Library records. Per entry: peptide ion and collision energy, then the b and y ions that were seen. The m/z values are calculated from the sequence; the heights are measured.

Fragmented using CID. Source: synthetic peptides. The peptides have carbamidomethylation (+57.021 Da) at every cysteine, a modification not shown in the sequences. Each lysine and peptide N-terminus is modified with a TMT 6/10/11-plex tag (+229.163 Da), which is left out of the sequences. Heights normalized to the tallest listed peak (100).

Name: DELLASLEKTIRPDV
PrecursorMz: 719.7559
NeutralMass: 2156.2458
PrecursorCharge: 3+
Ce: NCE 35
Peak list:
m/z 330.166 I 10 assignment y_3
m/z 345.197 I 40 assignment b_1
m/z 474.240 I 40 assignment b_2
m/z 486.267 I 20 assignment y_4
m/z 529.332 I 100 assignment y_7(2+)
m/z 587.324 I 30 assignment b_3
m/z 593.853 I 30 assignment y_8(2+)
m/z 599.351 I 10 assignment y_5
m/z 693.911 I 30 assignment y_10(2+)
m/z 700.399 I 70 assignment y_6
m/z 729.434 I 40 assignment b_9(2+)
m/z 771.445 I 50 assignment b_5
m/z 779.958 I 30 assignment b_10(2+)
m/z 785.972 I 20 assignment y_12(2+)
m/z 836.500 I 90 assignment b_11(2+)
m/z 842.514 I 90 assignment y_13(2+)
m/z 858.477 I 40 assignment b_6
m/z 907.035 I 80 assignment y_14(2+)
m/z 914.551 I 40 assignment b_12(2+)
m/z 971.561 I 10 assignment b_7
m/z 1057.657 I 20 assignment y_7
m/z 1100.604 I 30 assignment b_8
//

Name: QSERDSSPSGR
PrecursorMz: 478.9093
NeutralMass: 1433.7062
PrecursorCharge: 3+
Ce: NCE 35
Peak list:
m/z 175.119 I 15 assignment y_1
m/z 208.616 I 11 assignment y_4(2+)
m/z 232.140 I 3 assignment y_2
m/z 295.648 I 1 assignment y_6(2+)
m/z 319.172 I 9 assignment y_3
m/z 358.229 I 14 assignment b_1
m/z 365.706 I 39 assignment b_4(2+)
m/z 416.225 I 60 assignment y_4
m/z 423.219 I 100 assignment b_5(2+)
m/z 431.212 I 82 assignment y_8(2+)
m/z 445.261 I 21 assignment b_2
m/z 466.735 I 43 assignment b_6(2+)
m/z 495.734 I 9 assignment y_9(2+)
m/z 503.257 I 21 assignment y_5
m/z 510.251 I 44 assignment b_7(2+)
m/z 539.250 I 27 assignment y_10(2+)
m/z 558.778 I 1 assignment b_8(2+)
m/z 574.303 I 63 assignment b_3
m/z 590.289 I 71 assignment y_6
m/z 602.294 I 63 assignment b_9(2+)
m/z 630.805 I 100 assignment b_10(2+)
m/z 705.316 I 25 assignment y_7
m/z 845.431 I 2 assignment b_5
//

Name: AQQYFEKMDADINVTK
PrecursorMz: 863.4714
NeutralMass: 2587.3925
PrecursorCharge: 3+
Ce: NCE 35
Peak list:
m/z 301.207 I 4 assignment b_1
m/z 376.276 I 11 assignment y_1
m/z 429.266 I 4 assignment b_2
m/z 477.323 I 10 assignment y_2
m/z 557.324 I 5 assignment b_3
m/z 576.392 I 5 assignment y_3
m/z 677.382 I 11 assignment b_7(2+)
m/z 690.435 I 14 assignment y_4
m/z 720.388 I 6 assignment b_4
m/z 742.902 I 6 assignment b_8(2+)
m/z 796.958 I 13 assignment y_10(2+)
m/z 800.416 I 100 assignment b_9(2+)
m/z 803.519 I 38 assignment y_5
m/z 835.934 I 17 assignment b_10(2+)
m/z 867.456 I 1 assignment b_5
m/z 893.448 I 86 assignment b_11(2+)
m/z 918.546 I 6 assignment y_6
m/z 935.013 I 6 assignment y_12(2+)
m/z 949.990 I 9 assignment b_12(2+)
m/z 989.583 I 32 assignment y_7
m/z 996.499 I 9 assignment b_6
m/z 1007.011 I 21 assignment b_13(2+)
m/z 1016.545 I 7 assignment y_13(2+)
m/z 1056.545 I 12 assignment b_14(2+)
m/z 1080.574 I 3 assignment y_14(2+)
m/z 1104.610 I 6 assignment y_8
m/z 1107.069 I 4 assignment b_15(2+)
m/z 1144.604 I 5 assignment y_15(2+)
m/z 1235.650 I 4 assignment y_9
m/z 1599.824 I 1 assignment b_9
m/z 1785.888 I 1 assignment b_11
//

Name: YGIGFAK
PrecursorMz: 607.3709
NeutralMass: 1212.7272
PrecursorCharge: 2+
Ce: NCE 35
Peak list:
m/z 376.276 I 21 assignment y_1
m/z 393.234 I 32 assignment b_1
m/z 447.313 I 26 assignment y_2
m/z 450.255 I 38 assignment b_2
m/z 563.339 I 52 assignment b_3
m/z 594.381 I 20 assignment y_3
m/z 620.361 I 17 assignment b_4
m/z 651.403 I 100 assignment y_4
m/z 764.487 I 21 assignment y_5
m/z 767.429 I 17 assignment b_5
m/z 821.508 I 73 assignment y_6
m/z 838.466 I 21 assignment b_6
//

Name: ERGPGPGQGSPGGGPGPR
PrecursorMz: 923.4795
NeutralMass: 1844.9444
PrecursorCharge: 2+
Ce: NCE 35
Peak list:
m/z 272.172 I 1 assignment y_2
m/z 359.213 I 8 assignment b_1
m/z 391.201 I 1 assignment y_9(2+)
m/z 426.246 I 5 assignment y_4
m/z 483.267 I 3 assignment y_5
m/z 483.741 I 2 assignment y_11(2+)
m/z 512.252 I 1 assignment y_12(2+)
m/z 515.314 I 16 assignment b_2
m/z 540.289 I 6 assignment y_6
m/z 572.335 I 9 assignment b_3
m/z 576.802 I 1 assignment b_10(2+)
m/z 589.289 I 1 assignment y_14(2+)
m/z 597.310 I 1 assignment y_7
m/z 637.815 I 2 assignment y_15(2+)
m/z 666.326 I 5 assignment y_16(2+)
m/z 694.363 I 15 assignment y_8
m/z 710.860 I 15 assignment b_14(2+)
m/z 726.410 I 7 assignment b_5
m/z 744.377 I 100 assignment y_17(2+)
m/z 759.387 I 6 assignment b_15(2+)
m/z 781.395 I 6 assignment y_9
m/z 787.897 I 12 assignment b_16(2+)
m/z 836.424 I 20 assignment b_17(2+)
m/z 838.417 I 22 assignment y_10
m/z 880.484 I 12 assignment b_7
m/z 966.475 I 3 assignment y_11
m/z 1008.542 I 6 assignment b_8
m/z 1023.497 I 3 assignment y_12
m/z 1065.564 I 6 assignment b_9
m/z 1120.549 I 11 assignment y_13
m/z 1152.596 I 20 assignment b_10
m/z 1177.571 I 2 assignment y_14
m/z 1274.624 I 22 assignment y_15
m/z 1306.670 I 2 assignment b_12
m/z 1331.645 I 42 assignment y_16
m/z 1363.692 I 5 assignment b_13
m/z 1420.713 I 16 assignment b_14
m/z 1574.787 I 3 assignment b_16
m/z 1671.840 I 5 assignment b_17
//